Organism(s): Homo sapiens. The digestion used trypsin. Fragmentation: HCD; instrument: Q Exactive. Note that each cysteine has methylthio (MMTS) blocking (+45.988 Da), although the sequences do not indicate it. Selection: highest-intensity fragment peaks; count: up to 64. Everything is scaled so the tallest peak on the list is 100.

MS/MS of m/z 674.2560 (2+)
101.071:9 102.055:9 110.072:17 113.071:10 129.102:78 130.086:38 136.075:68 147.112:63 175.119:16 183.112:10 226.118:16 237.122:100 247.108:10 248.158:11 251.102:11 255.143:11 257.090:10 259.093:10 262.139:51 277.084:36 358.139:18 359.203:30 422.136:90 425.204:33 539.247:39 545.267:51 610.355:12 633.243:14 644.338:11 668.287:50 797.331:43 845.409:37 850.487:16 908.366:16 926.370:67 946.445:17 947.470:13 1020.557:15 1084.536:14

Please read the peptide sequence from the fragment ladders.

A neutral mass of 1346.497 Da follows from the precursor at m/z 674.2560 with charge 2+.

y ladder, read from the C-terminal end, beginning with water plus a proton (19.018):
y1 147.112: +128.094 = K
y2 262.139: +115.027 = D
y3 425.204: +163.065 = Y
y4 539.247: +114.043 = N
y5 668.287: +129.040 = E
y6 797.331: +129.044 = E
y7 926.370: +129.039 = E
Step from the final y ion to the whole peptide (MH+): 421.13 = residues not identified by this step

Partial sequence: [421.13 Da]EEENYDK.

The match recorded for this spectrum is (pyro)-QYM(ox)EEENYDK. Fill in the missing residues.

421.13 Da is (pyro)-QYM(ox), whose residues add up to 421.131.
Calculated mass 1346.497 Da; observed 1346.497 Da.

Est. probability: 99%
Labelled peaks:
| m/z | ion |
|---|---|
| 422.136 | b3 |
| 129.102 | y1-H2O |
| 136.075 | immonium Y |
| 926.370 | y7 |
| 147.112 | y1 |
| 262.139 | y2 |
| 668.287 | y5 |
| 797.331 | y6 |
| 539.247 | y4 |
| 130.086 | y1-NH3 |
| 277.084 | internal M(ox)E |
| 425.204 | y3 |
| 358.139 | b3-CH4SO |
| 908.366 | y7-H2O |
| 247.108 | a2 |
| 257.090 | b2-H2O |
| 259.093 | internal EE |
| 101.071 | immonium Q |
| 102.055 | immonium E |